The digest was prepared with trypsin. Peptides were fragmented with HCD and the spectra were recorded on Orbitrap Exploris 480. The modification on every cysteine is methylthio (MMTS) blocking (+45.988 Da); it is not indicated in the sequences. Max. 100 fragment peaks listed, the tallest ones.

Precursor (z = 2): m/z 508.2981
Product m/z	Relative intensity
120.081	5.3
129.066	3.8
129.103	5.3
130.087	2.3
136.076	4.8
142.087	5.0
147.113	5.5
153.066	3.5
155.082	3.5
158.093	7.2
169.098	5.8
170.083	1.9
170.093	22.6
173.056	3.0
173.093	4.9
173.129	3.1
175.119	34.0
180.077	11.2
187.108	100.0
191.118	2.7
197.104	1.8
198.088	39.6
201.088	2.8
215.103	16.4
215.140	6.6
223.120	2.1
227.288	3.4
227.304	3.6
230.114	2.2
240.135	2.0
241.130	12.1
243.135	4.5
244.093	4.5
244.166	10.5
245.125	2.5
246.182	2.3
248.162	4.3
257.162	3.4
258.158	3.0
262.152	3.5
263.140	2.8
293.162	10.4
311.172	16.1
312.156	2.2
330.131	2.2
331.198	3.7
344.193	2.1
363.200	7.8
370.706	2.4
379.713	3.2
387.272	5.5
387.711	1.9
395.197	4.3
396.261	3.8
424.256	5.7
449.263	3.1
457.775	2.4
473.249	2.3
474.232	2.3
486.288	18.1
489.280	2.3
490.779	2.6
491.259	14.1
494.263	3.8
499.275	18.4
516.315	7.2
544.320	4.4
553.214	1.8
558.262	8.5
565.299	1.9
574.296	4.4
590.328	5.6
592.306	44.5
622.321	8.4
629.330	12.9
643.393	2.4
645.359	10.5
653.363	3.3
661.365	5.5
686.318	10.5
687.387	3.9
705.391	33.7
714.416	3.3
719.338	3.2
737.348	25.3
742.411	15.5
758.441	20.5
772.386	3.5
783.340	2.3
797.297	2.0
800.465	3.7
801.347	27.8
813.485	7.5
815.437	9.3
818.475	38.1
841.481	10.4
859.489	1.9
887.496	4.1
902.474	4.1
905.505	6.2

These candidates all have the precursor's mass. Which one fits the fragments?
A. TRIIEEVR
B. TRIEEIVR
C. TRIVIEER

The answer is B.

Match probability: 0.99
Ions assigned: 175.119 is y1; 758.441 is y6; 742.411 is b6; 629.330 is b5; 241.130 is b2-NH3; 645.359 is y5; 841.481 is b7; 363.200 is b6-NH3++; 813.485 is a7; 516.315 is y4; 158.093 is y1-NH3; 387.272 is y3; 257.162 is y2-NH3; 714.416 is a6; 449.263 is y7-NH3++; 258.158 is b2; 457.775 is y7++